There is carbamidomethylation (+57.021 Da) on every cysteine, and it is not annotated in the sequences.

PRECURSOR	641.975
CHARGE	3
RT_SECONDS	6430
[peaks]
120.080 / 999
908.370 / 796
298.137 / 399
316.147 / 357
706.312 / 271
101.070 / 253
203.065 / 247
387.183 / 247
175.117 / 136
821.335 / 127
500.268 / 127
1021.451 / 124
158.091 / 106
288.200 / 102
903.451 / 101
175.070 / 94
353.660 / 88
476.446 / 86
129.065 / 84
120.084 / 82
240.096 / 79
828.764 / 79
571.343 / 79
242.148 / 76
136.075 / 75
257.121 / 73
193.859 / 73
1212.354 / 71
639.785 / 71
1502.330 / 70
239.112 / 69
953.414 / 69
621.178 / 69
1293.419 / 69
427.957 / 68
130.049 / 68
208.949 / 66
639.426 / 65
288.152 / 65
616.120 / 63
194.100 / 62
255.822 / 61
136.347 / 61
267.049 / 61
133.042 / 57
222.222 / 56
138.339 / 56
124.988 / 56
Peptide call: DSLALQQFLSDCEELR, 99%
Modified residues: only the fixed ones; Calculated monoisotopic mass: 1922.9044 Da; Share of listed intensity explained: 73%; Bond coverage: 10 of 15; Precursor neutral mass: 1922.903 Da; Order taken from the database: D1-S2, Q6-F8, C12-E14
Peak assignments:
120.080,imm(F)
908.370,y7
298.137,b3-H2O
316.147,b3
706.312,y5
101.070,imm(Q)
203.065,b2
387.183,b4
175.117,y1
821.335,y6
500.268,b5
1021.451,y8
158.091,y1-NH3
288.200,y2
903.451,b8
175.070,a2
353.660,y5(2+)
242.148,LQ internal
257.121,QQ internal
639.785,y10-H2O(2+)
288.152,a3
133.042,imm(C(cam))

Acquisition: Taxonomy: Brugia malayi. Sample conditions: material: whole worms; time: adult female; treatment: PNGase F deglycosylation in 18O water; extract: total tryptic peptides (no enrichment). Digestion: trypsin. MS instrument: Q Exactive | fragmentation: HCD.